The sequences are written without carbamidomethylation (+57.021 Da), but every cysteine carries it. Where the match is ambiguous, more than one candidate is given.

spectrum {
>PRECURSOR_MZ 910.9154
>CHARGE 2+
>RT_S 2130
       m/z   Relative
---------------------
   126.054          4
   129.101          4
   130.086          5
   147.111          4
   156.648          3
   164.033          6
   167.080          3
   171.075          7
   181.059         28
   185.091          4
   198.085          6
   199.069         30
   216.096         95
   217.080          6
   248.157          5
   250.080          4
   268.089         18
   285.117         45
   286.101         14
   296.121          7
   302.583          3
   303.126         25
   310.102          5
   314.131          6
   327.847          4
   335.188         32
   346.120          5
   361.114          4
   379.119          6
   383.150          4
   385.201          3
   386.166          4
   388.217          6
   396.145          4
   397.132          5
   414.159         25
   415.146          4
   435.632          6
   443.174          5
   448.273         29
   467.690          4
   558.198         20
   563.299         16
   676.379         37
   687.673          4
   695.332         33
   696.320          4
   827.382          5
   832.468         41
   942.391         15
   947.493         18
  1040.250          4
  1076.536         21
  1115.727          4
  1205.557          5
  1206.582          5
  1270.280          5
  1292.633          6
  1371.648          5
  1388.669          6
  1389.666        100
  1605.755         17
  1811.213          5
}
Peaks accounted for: 147.11 (y1), 248.16 (y2), 335.19 (y3), 448.27 (y4), 563.30 (y5), 676.38 (y6), 832.47 (y8), 947.49 (y9), 1076.54 (y10), 1389.67 (y13), 695.33 (y13++), 216.10 (b2), 303.13 (b3), 129.10 (y1-H2O), 130.09 (y1-NH3), 1371.65 (y13-H2O), 198.09 (b2-H2O), 199.07 (b2-NH3), 285.12 (b3-H2O), 286.10 (b3-NH3), 414.16 (b4-H2O), 415.15 (b4-NH3), 167.08 (internal-PS-H2O), 185.09 (internal-PS), 217.08 (internal-SE), 296.12 (internal-SEP-H2O), 314.13 (internal-SEP), 346.12 (internal-SEQ[+0.9840]), 385.20 (internal-DGVL), 443.17 (internal-EPSE), 558.20 (internal-PSEQ[+0.9840]D)
Rank 1: SQSEPSEQ[+0.9840]DGVLDLSTK
Probability correct: 99%
Formula: C74H121N19O34
Precursor error: -8.8 ppm
Share of listed intensity explained: 76%
Protein match: Ligand-dependent corepressor (LCOR, Q96JN0)
Location: 72-88
Taxon: Homo sapiens
Residues the ladder does not order: S1-Q2, P5-E7, G10-V11

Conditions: The sample derives from Homo sapiens. The digesting enzyme was trypsin. These are HCD spectra.